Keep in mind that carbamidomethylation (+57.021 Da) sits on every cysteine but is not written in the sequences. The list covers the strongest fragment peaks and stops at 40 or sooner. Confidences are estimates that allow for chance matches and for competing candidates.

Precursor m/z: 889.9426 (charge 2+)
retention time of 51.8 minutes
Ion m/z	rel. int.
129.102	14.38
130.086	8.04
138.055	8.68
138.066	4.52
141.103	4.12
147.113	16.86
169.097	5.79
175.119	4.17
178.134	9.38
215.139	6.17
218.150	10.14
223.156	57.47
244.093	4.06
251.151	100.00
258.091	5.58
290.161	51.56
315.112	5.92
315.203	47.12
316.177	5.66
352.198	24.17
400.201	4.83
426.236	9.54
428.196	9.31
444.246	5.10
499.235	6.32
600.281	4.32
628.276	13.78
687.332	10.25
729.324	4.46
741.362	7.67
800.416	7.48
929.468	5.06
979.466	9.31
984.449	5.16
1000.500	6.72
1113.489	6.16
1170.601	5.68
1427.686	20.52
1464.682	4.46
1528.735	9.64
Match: HLTPCGLAEINEEPAK, firm, 99%
Modifications: only the fixed ones
Elemental formula: C76H123N21O26S
Calculated mass: 1777.8669 Da
Precursor error: +2.1 ppm
Explained intensity: 78%
Backbone bonds with an ion: 10 of 15
Protein: Bifunctional purine biosynthesis protein PurH (purH, Q73LG8)
Protein positions: 274-289
Explained peaks:
b2 251.151
a2 223.156
y3 315.203
b3 352.198
y13 1427.686
y1 147.113
y1-H2O 129.102
internal PCGLAE 628.276
y6 687.332
y2 218.150
y14 1528.735
y4-H2O 426.236
b9 979.466
internal PCGL 428.196
y1-NH3 130.086
y7 800.416
y9 1000.500
internal PCGLA 499.235
internal LT 215.139
internal PCG 315.112
internal PA 169.097
y11 1170.601
internal PC 258.091
y4 444.246
b13 1464.682
internal PA-CO 141.103
internal NE 244.093

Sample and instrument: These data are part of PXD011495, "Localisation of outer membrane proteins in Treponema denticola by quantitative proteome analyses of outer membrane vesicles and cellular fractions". The sample under study is from Treponema denticola ATCC 35405. Proteins were proteolysed with trypsin. The peptide ions were fragmented by HCD; the mass spectrometer was Q Exactive.